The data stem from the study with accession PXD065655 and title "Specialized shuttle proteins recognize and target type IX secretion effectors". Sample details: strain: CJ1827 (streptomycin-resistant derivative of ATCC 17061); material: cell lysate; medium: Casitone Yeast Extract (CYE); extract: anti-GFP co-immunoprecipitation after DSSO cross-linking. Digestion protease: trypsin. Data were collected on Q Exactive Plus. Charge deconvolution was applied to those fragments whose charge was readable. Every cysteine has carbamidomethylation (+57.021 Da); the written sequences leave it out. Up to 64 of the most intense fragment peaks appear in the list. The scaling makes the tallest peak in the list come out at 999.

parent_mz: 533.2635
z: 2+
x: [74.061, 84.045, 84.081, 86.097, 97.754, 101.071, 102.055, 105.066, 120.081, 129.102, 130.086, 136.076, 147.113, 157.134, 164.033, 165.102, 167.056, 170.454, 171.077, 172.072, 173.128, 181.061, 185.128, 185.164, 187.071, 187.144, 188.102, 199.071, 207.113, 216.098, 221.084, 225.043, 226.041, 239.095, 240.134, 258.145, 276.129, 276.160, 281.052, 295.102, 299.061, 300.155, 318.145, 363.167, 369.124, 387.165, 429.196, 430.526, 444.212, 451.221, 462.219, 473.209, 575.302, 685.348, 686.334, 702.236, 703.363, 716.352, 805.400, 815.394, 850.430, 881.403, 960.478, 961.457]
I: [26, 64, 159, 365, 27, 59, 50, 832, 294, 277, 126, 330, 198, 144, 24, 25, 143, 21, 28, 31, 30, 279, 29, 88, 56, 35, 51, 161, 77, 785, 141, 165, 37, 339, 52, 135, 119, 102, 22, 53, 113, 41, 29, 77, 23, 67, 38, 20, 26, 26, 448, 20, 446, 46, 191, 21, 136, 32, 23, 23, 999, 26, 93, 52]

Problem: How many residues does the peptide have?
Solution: Residue count: 9.

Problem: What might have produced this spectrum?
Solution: SQFQIGEEK
Confidence in the match: confident

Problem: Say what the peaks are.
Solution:
ion	m/z
E-H2O immonium	84.045
K-NH3 immonium	84.081
L/I immonium	86.097
Q immonium	101.071
E immonium	102.055
F immonium	120.081
y1-H2O	129.102
y1-NH3	130.086
y1	147.113
int(GE)	187.071
a2	188.102
b2-NH3	199.071
b2	216.098
y2-H2O	258.145
int(IGE)	300.155
b3	363.167
int(IGEE)	429.196
y4-H2O	444.212
y4	462.219
b4-H2O	473.209
y5	575.302
y6-H2O	685.348
y6-NH3	686.334
y6	703.363
y7	850.430
y8-H2O	960.478
y8-NH3	961.457

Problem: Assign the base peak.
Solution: m/z 850.430, ion y7, the last 7 residues (FQIGEEK), charge 1+.

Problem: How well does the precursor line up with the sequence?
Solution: Using the theoretical m/z of 533.2642, one obtains an error of -1.3 ppm.

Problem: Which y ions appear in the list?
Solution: y1, y4, y5, y6 and y7.